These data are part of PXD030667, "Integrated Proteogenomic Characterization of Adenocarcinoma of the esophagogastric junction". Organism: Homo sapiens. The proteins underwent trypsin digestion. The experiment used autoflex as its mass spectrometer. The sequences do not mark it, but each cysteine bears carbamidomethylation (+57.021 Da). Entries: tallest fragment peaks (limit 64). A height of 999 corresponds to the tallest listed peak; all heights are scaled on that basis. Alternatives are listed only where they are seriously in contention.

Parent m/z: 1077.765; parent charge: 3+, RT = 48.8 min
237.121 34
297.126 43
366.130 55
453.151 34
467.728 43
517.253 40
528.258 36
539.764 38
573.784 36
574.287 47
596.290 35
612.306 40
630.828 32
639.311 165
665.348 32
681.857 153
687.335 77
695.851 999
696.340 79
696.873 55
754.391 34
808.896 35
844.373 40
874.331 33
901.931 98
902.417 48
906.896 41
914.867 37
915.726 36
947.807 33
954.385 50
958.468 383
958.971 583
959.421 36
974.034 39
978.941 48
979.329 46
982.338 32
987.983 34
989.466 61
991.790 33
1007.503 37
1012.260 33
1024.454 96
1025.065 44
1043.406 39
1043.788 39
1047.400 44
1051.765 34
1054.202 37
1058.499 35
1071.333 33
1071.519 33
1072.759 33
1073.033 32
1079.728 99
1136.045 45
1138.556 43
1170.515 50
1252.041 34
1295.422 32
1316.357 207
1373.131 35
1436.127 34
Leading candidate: M[Oxidation]LPHAPGVQMQAIPEDAIPEES[Phospho]GDEDEDD, probability 0.50 / MLPHAPGVQM[Oxidation]QAIPEDAIPEES[Phospho]GDEDEDD, probability 0.30
The doubt is over which residue is modified.
Source protein: Histone deacetylase 1 (HDAC1, Q13547)
Protein positions: 372-400
Taxon: Homo sapiens
Observed mass: 3230.273 Da
Matched peaks, taking the likeliest candidate: b10²⁺ = 539.764, b12²⁺ = 639.311, b13-NH3²⁺ = 687.335, b13²⁺ = 695.851, b15²⁺ = 808.896, b17²⁺ = 901.931, b18²⁺ = 958.468, b18²⁺+i = 958.971, b20²⁺ = 1071.519, b21²⁺ = 1136.045, y11 = 1316.357